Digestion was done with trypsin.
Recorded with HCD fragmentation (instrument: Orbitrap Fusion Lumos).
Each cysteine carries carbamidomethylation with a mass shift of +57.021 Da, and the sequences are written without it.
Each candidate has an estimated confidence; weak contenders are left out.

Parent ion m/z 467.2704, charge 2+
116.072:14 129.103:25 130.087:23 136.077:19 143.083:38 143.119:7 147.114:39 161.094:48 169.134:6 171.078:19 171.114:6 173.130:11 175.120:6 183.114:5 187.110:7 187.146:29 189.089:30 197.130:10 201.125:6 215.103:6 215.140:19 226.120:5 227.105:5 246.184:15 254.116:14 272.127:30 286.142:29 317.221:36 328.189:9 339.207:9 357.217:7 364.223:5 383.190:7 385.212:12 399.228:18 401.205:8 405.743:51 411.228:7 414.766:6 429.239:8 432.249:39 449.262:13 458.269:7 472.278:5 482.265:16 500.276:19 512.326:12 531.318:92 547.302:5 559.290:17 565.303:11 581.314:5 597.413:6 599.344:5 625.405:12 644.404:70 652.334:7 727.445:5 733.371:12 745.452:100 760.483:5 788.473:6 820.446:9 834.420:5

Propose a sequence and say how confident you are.
STTLVDAVK (0.99)

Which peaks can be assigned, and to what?
129.10,y1-18
130.09,y1-17
143.12,AV-28 internal
147.11,y1
161.09,a2
171.08,b2-18
171.11,AV internal
187.11,VD-28 internal
187.15,TL-28 internal
189.09,b2
197.13,TL-18 internal
215.10,VD internal
215.14,TL internal
246.18,y2
272.13,b3-18
286.14,VDA internal
317.22,y3
328.19,LVD internal
364.22,y7-18^2+
385.21,b4-18
399.23,LVDA internal
429.24,TLVD internal
432.25,y4
458.27,parent-18^2+
531.32,y5
644.40,y6
727.45,y7-18
745.45,y7

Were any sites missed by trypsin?
Zero missed sites.

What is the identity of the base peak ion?
The identity of the m/z 745.452 peak is y7: the last 7 residues (TLVDAVK), charge 1+.

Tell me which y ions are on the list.
y1, y2, y3, y4, y5, y6 and y7.

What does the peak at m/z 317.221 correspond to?
The peak at m/z 317.221 comes from y3, that is, the last 3 residues (AVK), charge 1+.